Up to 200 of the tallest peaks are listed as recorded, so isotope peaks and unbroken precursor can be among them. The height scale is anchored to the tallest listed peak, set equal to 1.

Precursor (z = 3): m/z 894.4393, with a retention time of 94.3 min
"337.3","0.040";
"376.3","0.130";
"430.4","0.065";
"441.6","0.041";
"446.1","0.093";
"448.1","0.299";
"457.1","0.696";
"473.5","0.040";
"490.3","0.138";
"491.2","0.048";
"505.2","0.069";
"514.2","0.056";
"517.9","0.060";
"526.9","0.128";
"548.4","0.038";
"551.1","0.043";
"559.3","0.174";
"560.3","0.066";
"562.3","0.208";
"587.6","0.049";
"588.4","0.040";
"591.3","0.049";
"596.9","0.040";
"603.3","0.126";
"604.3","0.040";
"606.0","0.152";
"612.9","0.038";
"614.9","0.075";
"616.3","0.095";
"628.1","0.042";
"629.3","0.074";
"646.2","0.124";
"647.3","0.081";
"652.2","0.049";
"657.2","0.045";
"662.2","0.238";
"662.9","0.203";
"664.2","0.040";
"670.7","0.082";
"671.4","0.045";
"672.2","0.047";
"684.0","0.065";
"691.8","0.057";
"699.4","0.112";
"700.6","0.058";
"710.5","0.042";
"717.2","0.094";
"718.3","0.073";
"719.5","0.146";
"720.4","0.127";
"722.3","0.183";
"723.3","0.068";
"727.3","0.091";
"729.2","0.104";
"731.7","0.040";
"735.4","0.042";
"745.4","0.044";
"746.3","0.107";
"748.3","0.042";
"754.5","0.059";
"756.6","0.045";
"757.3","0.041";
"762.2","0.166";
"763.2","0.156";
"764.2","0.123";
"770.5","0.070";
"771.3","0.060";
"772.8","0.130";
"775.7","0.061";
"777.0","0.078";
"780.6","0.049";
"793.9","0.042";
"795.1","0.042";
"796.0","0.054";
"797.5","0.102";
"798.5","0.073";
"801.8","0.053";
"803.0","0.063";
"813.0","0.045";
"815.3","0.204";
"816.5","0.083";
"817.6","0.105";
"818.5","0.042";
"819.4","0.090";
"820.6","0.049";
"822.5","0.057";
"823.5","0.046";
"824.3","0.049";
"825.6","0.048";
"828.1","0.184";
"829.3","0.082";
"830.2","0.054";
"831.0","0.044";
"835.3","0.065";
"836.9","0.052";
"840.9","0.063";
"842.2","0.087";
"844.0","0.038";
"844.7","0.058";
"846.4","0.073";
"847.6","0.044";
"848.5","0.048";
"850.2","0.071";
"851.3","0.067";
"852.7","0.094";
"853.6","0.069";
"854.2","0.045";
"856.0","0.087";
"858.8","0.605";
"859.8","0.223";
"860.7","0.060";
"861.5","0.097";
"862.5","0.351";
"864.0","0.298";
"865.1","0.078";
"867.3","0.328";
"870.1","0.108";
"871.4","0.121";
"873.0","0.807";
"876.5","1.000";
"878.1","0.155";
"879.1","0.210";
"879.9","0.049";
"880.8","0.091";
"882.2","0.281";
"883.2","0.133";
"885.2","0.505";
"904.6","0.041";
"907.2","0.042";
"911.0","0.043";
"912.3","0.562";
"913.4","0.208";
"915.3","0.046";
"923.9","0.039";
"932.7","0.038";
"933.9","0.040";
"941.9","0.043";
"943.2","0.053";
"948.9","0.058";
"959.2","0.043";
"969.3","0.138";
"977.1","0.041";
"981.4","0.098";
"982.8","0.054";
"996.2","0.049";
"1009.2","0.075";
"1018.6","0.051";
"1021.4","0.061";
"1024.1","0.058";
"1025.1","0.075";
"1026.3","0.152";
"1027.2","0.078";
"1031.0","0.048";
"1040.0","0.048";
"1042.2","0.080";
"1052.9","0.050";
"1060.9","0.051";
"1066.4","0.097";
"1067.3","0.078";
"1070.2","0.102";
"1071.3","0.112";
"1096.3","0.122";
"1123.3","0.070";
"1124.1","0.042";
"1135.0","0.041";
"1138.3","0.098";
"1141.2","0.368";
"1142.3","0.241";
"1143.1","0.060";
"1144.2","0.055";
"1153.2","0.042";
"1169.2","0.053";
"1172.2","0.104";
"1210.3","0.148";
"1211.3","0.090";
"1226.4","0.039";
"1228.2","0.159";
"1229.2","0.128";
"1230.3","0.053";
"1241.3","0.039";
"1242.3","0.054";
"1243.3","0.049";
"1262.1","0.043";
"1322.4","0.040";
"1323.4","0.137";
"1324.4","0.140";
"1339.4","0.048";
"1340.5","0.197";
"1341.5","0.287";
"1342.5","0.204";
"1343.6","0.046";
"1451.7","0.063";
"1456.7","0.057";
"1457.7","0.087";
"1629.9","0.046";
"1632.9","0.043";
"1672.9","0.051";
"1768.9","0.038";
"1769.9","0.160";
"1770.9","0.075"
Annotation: 603.3 is y3, 815.3 is y5, 912.3 is y6, 457.1 is y6²⁺, 1138.3 is y8, 1340.5 is y10, 670.7 is y10²⁺, 727.3 is y11²⁺, 559.3 is b3, 722.3 is b4, 882.2 is b5, 969.3 is b6, 1141.2 is b8, 1341.5 is b10, 729.2 is b11²⁺, 885.2 is b14²⁺, 1096.3 is b18²⁺, 1123.3 is b8-H2O, 876.5 is b14-H2O²⁺, 1323.4 is y10-NH3 or b10-H2O, 560.3 is b3 13C, 604.3 is y3 13C, 723.3 is b4 13C, 816.5 is y5 13C, 883.2 is b5 13C, 913.4 is y6 13C, 1124.1 is b8-H2O 13C, 1142.3 is b8 13C, 1342.5 is b10 13C
Leading candidate: [TMT6plex]-SLEYC[Carbamidomethyl]STASIDSEN[Ammonia-loss]PPDLNK[TMT6plex]
Confidence: fair, 65%

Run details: Species of origin: Homo sapiens. Experimental condition: run type: fraction series; material: hiPSC-derived pancreatic endocrine cells and adult pancreatic islets (mixed in TMT pool); extract: basic pH reversed-phase peptide fraction. The protease here was trypsin. Recorded with CID fragmentation (instrument: Orbitrap Fusion). Fragment m/z values are accurate only to about 0.5.